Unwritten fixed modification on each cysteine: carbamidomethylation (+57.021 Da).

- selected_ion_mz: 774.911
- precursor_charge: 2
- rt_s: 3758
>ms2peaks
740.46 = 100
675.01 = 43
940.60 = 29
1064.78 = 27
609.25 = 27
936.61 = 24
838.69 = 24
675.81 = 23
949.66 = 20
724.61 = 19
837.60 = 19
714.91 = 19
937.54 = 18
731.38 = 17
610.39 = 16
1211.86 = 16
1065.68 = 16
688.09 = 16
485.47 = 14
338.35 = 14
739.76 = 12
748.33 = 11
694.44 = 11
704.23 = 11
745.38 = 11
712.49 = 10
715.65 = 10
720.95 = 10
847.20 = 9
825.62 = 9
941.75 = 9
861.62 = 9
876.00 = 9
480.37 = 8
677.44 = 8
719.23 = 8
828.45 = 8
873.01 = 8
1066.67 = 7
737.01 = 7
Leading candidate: TVHFKVLDEFGTR (almost certain, 99%)
Modified residues: none | Molecular formula: C71H109N19O20 | Calculated monoisotopic mass: 1547.8096 Da | Intensity explained: 42% | Cleavages seen: 9 of 12 | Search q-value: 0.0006 | Precursor neutral mass: 1547.807 Da
Ion assignments:
mz,ion
338.35,b3
480.37,y4
485.47,b4
675.01,y11^2
688.09,b12^2
712.49,b6
724.61,y6 or y12^2
825.62,b7
837.60,y7
936.61,y8
937.54,y8+i
940.60,b8
941.75,b8+i
1064.78,y9
1065.68,y9+i
1211.86,y10

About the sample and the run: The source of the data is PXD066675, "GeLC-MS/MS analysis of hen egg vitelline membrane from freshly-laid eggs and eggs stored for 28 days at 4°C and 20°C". Sample: Gallus gallus. Recorded for this sample: strain: Lohmann Tradition laying hens; material: egg vitelline membrane; time: 28 days storage; treatment: storage at 20 °C. Protein cleavage by trypsin. Mass spectrometer: LTQ Orbitrap Velos. Expect fragment mass errors of up to 0.5 m/z.